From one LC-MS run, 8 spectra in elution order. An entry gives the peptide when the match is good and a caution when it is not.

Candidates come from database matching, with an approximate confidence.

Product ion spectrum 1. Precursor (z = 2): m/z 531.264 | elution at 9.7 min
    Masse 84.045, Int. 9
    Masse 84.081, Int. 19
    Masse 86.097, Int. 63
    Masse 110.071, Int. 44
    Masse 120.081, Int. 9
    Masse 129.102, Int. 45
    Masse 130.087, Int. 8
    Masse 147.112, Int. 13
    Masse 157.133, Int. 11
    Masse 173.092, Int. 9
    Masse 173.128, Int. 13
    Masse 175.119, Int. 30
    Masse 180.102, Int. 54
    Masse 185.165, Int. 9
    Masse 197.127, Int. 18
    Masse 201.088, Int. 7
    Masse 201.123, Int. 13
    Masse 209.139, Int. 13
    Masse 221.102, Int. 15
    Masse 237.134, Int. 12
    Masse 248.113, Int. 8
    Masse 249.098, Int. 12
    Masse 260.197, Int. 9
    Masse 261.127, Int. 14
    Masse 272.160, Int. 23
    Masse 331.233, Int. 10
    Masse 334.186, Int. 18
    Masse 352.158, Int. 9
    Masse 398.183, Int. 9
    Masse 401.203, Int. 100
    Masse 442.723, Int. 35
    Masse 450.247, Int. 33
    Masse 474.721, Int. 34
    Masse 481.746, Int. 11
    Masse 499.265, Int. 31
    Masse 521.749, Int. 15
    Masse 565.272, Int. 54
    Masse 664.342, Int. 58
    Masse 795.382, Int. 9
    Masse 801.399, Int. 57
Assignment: IM[Oxidation]HVDFQR
How sure: very strong, 99%
Explained peaks: 401.203 y6++ | 86.097 L/I immonium | 664.342 y5 | 801.399 y6 | 565.272 y4 | 110.071 H immonium | 442.723 y7-CH4SO++ | 474.721 y7++ | 450.247 y3 | 499.265 p-CH4SO++ | 175.119 y1 | 197.127 b2-CH4SO | 334.186 b3-CH4SO | 261.127 b2 | 209.139 internal HV-CO | 237.134 internal HV | 120.081 F immonium | 352.158 internal HVD | 398.183 b3 | 84.045 Q-NH3 immonium

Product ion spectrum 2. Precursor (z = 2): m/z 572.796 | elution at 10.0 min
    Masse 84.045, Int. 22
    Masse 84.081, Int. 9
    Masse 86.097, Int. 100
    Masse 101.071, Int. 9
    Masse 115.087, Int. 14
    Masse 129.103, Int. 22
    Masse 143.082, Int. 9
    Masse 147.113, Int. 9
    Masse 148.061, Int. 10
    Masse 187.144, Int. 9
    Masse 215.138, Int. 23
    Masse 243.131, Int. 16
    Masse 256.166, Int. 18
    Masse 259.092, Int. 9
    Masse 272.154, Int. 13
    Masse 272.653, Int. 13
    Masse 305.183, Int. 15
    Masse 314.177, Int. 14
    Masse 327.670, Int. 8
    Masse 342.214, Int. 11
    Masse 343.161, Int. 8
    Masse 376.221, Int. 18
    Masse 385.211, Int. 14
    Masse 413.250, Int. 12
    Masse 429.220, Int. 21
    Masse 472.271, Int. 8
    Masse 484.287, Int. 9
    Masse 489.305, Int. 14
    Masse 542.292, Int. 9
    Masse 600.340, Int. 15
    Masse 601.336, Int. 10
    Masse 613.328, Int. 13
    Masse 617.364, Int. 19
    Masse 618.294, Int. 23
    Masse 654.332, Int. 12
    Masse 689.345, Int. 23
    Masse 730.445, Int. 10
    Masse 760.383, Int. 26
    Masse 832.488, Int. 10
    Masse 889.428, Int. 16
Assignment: AAIEAAGGKVEE
How sure: strong, 90%
Explained peaks: 86.097 L/I immonium | 760.383 y8 | 689.345 y7 | 84.045 E-H2O immonium | 256.166 b3 | 889.428 y9 | 385.211 b4 | 115.087 a2 | 342.214 internal GGKV | 148.061 y1 | 84.081 K-NH3 immonium | 259.092 y2-H2O | 143.082 b2
Looks chimeric with: TGRNPQTGATIQIASAK [z=3] - 147.113 y1 | 305.183 y3 | 376.221 y4 | 429.220 b4 | 489.305 y5 | 617.364 y6 | 654.332 b6 | 730.445 y7

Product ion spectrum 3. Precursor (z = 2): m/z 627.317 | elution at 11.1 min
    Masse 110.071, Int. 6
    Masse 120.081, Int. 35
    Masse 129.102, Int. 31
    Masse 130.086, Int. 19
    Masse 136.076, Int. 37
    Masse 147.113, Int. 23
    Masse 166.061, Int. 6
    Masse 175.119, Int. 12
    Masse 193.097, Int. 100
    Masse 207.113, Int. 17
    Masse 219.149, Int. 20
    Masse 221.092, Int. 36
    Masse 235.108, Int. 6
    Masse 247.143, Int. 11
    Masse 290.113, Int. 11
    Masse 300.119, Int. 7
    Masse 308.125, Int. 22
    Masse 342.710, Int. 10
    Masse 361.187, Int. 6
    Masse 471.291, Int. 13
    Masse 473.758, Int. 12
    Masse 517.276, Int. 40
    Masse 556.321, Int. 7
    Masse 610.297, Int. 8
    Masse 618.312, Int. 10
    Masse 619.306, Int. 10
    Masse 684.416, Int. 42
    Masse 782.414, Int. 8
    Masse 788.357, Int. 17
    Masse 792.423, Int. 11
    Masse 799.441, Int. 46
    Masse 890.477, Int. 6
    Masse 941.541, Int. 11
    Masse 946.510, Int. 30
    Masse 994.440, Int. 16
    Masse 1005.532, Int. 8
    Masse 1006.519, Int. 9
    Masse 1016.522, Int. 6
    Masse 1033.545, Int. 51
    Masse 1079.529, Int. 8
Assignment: GYSFDGRPNIK
How sure: very strong, 99%
Explained peaks: 193.097 a2 | 1033.545 y9 | 799.441 y7 | 684.416 y6 | 517.276 y9++ | 136.076 Y immonium | 221.092 b2 | 120.081 F immonium | 129.102 y1-H2O | 946.510 y8 | 147.113 y1 | 308.125 b3 | 130.086 y1-NH3 | 207.113 internal SF-CO | 994.440 b9 | 471.291 y4 | 473.758 y8++ | 290.113 b3-H2O | 618.312 p-H2O++ | 342.710 y6++ | 782.414 y7-NH3 | 1016.522 y9-NH3 | 235.108 internal SF

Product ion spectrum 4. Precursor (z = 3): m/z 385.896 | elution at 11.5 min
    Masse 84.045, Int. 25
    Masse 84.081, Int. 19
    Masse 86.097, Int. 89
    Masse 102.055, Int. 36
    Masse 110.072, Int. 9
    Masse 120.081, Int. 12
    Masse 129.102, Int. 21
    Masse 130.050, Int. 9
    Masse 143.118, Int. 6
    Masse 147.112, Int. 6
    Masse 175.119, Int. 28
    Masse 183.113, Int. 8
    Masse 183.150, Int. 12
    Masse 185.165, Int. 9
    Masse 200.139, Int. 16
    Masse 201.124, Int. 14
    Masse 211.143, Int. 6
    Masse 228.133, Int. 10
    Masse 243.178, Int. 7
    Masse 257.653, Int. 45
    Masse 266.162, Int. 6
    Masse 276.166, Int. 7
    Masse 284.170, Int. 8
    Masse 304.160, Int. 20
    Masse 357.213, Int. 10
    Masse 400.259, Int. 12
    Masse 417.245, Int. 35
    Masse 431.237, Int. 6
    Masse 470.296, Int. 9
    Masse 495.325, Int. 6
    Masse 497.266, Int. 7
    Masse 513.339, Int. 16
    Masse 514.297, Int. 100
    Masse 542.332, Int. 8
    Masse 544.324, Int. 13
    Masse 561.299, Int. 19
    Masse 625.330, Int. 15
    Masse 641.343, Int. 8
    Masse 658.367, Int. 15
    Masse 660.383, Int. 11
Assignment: AKVTLEPLER
How sure: very strong, 99%
Explained peaks: 514.297 y4 | 86.097 L/I immonium | 257.653 y4++ | 102.055 E immonium | 417.245 y3 | 175.119 y1 | 84.045 E-H2O immonium | 304.160 y2 | 84.081 K-NH3 immonium | 200.139 b2 | 513.339 b5 | 625.330 y5-H2O | 201.124 internal VT | 400.259 b4 | 183.150 internal PL-CO | 183.113 b2-NH3 | 495.325 b5-H2O | 211.143 internal PL

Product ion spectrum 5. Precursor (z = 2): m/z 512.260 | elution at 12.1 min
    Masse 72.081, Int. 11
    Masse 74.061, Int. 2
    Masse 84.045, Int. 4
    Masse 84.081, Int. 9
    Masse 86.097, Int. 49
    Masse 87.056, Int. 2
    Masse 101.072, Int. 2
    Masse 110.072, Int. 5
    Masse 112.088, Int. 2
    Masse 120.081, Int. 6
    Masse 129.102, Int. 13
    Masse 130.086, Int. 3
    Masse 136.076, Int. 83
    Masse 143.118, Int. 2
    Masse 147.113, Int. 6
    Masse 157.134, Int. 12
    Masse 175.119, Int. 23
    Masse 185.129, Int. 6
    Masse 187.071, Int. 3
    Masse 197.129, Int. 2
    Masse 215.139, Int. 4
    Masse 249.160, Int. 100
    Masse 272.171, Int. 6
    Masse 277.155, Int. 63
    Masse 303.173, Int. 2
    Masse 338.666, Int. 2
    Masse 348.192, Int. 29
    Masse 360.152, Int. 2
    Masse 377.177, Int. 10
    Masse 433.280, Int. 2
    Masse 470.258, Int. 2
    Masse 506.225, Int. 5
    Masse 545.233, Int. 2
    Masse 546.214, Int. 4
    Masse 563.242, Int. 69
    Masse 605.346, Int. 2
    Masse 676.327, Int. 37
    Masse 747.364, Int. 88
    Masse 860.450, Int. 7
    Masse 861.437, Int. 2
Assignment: YLAIGESDR
How sure: weak, 50%
Lower-ranked matches: YIAIGESDR [weak, 50%]
The sequence fits with Ile and with Leu.
Explained peaks for the leading candidate: 249.160 a2 | 747.364 y7 | 136.076 Y immonium | 563.242 y5 | 277.155 b2 | 86.097 L/I immonium | 676.327 y6 | 348.192 b3 | 175.119 y1 | 157.134 internal LA-CO | 377.177 y3 | 860.450 y8 | 185.129 internal LA | 506.225 y4 | 84.045 E-H2O immonium | 546.214 y5-NH3 | 187.071 internal GE | 360.152 y3-NH3 | 338.666 y6++ | 112.088 R-NH3 immonium | 545.233 y5-H2O

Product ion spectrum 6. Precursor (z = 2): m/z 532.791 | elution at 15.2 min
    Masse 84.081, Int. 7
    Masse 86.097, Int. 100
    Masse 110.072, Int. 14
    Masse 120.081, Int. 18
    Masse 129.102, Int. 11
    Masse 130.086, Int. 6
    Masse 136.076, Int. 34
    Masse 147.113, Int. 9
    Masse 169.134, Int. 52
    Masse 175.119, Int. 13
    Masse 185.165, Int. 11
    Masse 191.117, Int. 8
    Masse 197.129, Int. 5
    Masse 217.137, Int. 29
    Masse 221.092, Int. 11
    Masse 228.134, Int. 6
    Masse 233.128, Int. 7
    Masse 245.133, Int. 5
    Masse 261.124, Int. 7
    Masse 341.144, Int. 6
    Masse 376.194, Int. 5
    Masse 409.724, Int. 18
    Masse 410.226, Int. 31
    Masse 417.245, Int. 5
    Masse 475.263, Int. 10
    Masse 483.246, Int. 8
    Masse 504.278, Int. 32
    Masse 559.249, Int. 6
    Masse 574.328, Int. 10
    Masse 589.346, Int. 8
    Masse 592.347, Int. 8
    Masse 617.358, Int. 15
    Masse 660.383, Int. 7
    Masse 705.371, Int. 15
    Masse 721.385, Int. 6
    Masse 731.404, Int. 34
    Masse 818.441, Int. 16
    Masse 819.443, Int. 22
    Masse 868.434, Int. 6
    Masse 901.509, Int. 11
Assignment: YGINISLER
How sure: very strong, 99%
Explained peaks: 86.097 L/I immonium | 136.076 Y immonium | 731.404 y6 | 504.278 y4 | 617.358 y5 | 175.119 y1 | 221.092 b2 | 901.509 y8 | 228.134 internal IN | 417.245 y3

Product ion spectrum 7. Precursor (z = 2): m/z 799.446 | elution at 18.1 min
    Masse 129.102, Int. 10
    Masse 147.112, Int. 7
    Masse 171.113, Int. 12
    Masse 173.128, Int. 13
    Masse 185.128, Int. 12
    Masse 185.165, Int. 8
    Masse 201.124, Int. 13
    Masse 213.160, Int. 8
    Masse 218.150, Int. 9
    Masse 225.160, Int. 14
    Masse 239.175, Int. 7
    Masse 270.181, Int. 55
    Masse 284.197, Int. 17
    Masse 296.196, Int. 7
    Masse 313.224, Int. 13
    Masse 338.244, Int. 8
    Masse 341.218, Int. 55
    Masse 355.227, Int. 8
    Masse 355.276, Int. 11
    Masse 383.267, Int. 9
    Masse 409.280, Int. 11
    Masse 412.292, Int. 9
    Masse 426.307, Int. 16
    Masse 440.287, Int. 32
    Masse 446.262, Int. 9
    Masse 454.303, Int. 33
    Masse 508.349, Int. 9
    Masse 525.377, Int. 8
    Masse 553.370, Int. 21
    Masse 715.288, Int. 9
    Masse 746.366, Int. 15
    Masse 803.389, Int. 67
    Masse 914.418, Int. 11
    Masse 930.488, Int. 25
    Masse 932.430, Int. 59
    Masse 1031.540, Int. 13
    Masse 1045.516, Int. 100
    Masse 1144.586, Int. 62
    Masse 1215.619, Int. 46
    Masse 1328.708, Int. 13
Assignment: IGVLAVLEGGNEDIAK
How sure: very strong, 99%
Explained peaks: 1045.516 y10 | 803.389 y8 | 1144.586 y11 | 932.430 y9 | 270.181 b3 | 341.218 internal GVLA | 1215.619 y12 | 454.303 b5 | 553.370 b6 | 284.197 internal VLA | 426.307 a5 | 746.366 y7 | 313.224 y3-H2O | 201.124 y2-NH3 | 1328.708 y13 | 171.113 b2 | 185.128 internal LA | 914.418 y9-H2O | 129.102 y1-H2O | 446.262 y4 | 383.267 b4 | 218.150 y2 | 525.377 a6 | 185.165 internal VL-CO | 213.160 internal VL | 147.112 y1

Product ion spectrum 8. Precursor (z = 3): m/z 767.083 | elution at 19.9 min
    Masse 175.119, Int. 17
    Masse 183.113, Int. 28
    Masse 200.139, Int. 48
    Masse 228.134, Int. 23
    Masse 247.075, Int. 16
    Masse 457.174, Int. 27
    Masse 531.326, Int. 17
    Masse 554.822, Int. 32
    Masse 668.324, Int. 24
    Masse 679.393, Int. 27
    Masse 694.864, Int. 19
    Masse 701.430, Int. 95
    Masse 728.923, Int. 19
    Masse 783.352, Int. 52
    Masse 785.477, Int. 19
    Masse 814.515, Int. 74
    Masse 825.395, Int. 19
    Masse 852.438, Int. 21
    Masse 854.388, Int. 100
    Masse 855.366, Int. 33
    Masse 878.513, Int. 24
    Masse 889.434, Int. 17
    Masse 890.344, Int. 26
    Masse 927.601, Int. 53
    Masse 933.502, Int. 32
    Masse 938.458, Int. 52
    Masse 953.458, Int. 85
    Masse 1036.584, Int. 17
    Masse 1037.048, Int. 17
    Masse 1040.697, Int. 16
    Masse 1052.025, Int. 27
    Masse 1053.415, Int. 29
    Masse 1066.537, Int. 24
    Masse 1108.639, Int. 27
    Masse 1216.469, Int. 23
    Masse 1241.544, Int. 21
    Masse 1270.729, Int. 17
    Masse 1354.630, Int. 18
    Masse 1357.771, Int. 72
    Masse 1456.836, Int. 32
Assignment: QVMDAGQLVSDDIIIGLVKER
How sure: weak, 50%
Lower-ranked matches: QVMDAGQLVSDDLIIGLVKER [weak, 50%]
The sequence fits with Ile and with Leu.
Explained peaks for the leading candidate: 701.430 y6 | 814.515 y7 | 1357.771 y12 | 927.601 y8 | 200.139 a2 | 1456.836 y13 | 679.393 y12++ | 457.174 b4-NH3 | 228.134 b2 | 1241.544 b12-H2O | 728.923 y13++ | 825.395 b8-H2O | 1354.630 b13-H2O | 1270.729 y11 | 175.119 y1 | 531.326 y4 | 247.075 internal MD

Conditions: Environmental isolates cultivated from high-altitude Andean lakes were identified by tandem mass spectrometry proteotyping and compared with 16S rRNA gene sequencing. This dataset holds the shotgun proteome of isolate SS13, a potential new genus related to Chromatiaceae/Alteromonadaceae, searched against a Rheinheimera pan-proteome and its own genome-derived database. Experimental condition: organism: unclassified Chromatiaceae bacterium; strain: isolate SS13; material: cells. The digestion used trypsin. The instrument used was Q Exactive HF.